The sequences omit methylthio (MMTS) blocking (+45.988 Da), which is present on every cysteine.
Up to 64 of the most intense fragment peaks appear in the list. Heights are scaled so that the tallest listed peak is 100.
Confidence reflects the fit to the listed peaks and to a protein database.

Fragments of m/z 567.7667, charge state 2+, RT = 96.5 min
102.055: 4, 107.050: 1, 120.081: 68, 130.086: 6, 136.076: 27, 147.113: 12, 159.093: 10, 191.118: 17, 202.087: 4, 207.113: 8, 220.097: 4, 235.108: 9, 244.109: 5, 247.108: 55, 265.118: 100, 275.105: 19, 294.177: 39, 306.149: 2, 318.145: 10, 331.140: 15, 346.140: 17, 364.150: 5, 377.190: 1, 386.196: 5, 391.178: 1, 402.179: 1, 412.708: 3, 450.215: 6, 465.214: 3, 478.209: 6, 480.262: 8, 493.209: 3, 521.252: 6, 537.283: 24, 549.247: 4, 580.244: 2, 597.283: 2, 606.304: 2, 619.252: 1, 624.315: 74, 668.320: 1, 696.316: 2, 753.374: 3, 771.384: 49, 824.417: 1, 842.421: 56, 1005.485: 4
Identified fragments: {"265.118": "a2", "624.315": "y5", "120.081": "imm(F)", "842.421": "y7", "771.384": "y6", "136.076": "imm(Y)", "537.283": "y4", "275.105": "b2-H2O", "346.140": "b3-H2O", "331.140": "SGW internal", "147.113": "y1", "159.093": "imm(W)", "235.108": "YA internal", "207.113": "YA-CO internal", "480.262": "y3", "130.086": "y1-NH3", "478.209": "FSGW internal", "386.196": "y6 2+", "364.150": "b3", "244.109": "GW internal", "102.055": "a1", "1005.485": "y8", "493.209": "b4-H2O", "412.708": "y7-H2O 2+", "753.374": "y6-H2O", "580.244": "b5-H2O", "606.304": "y5-H2O", "824.417": "y7-H2O", "377.190": "y6-H2O 2+", "391.178": "GWF internal"}
Top candidate: EYAFSGWFK
Certainty: 99%
Elemental formula: C57H71N11O14; Monoisotopic mass: 1133.5182 Da; Mass error: +0.6 ppm; Explained intensity: 77%; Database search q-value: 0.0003

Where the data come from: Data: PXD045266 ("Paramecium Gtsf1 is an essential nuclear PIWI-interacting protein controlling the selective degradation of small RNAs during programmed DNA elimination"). Sample species: Paramecium triaurelia. Proteins were digested with trypsin. Note that the instrument was LTQ Orbitrap Elite.